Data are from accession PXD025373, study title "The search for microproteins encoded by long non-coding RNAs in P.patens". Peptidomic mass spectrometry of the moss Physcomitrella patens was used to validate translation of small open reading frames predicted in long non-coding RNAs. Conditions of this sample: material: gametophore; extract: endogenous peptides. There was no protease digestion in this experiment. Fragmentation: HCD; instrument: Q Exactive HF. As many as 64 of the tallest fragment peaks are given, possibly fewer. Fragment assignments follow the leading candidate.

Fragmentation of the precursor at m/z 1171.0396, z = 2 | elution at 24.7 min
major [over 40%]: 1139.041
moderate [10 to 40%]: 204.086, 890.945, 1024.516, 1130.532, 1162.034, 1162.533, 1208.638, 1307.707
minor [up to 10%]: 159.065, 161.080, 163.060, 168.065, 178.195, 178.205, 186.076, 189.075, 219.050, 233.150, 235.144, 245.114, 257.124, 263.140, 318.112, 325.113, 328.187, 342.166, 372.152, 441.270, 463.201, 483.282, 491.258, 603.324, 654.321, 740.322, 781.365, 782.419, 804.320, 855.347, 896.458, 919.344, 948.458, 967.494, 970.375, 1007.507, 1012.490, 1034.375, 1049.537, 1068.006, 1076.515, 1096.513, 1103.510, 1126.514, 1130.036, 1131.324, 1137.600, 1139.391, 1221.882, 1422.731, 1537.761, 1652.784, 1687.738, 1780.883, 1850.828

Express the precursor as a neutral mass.
Evaluating 2 × (m/z − 1.00728) gives 2340.065 Da.

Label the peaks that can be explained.
y5 at 491.258; y6 +Y at 654.321; y7 +K at 782.419; y8 +N at 896.458; y9 +A at 967.494; y10 +G at 1024.516; y11 +L at 1137.600; y12 +A at 1208.638; y13 +V at 1307.707; y14 +D at 1422.731; y15 +D at 1537.761; y16 +D at 1652.784; y17 +K at 1780.883; y17^2+ at 890.945; y18^2+ +D at 948.458; y19^2+ +Q at 1012.490; y20^2+ +Q at 1076.515; b2 +[Acetyl]-M[Oxidation]Q at 318.112; b6 at 804.320; b7 +D at 919.344; b8 +D at 1034.375; b16 at 1850.828; b20^2+ at 1126.514; y20-NH3^2+ at 1068.006; b6-CH4SO at 740.322; b7-CH4SO at 855.347; b8-CH4SO at 970.375; precursor-CH4SO^2+ at 1139.041; precursor-H2O^2+ at 1162.034; precursor-NH3^2+ at 1162.533; int QQ at 257.124; int QQD at 372.152

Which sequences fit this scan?
[Acetyl]-M[Oxidation]QQDKDDDVALGANKYGTRSA
Probability correct: 99%
Alternatives: -

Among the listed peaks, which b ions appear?
b2, b6, b7, b8, b16 and b20.

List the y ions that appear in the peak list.
y5, y6, y7, y8, y9, y10, y11, y12, y13, y14, y15, y16, y17, y18, y19 and y20.

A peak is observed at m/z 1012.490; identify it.
The peak at m/z 1012.490 belongs to y19^2+, i.e. the last 19 residues (QDKDDDVALGANKYGTRSA), charge 2+.

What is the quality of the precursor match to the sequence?
Calc. m/z 1171.0399, error -0.2 ppm.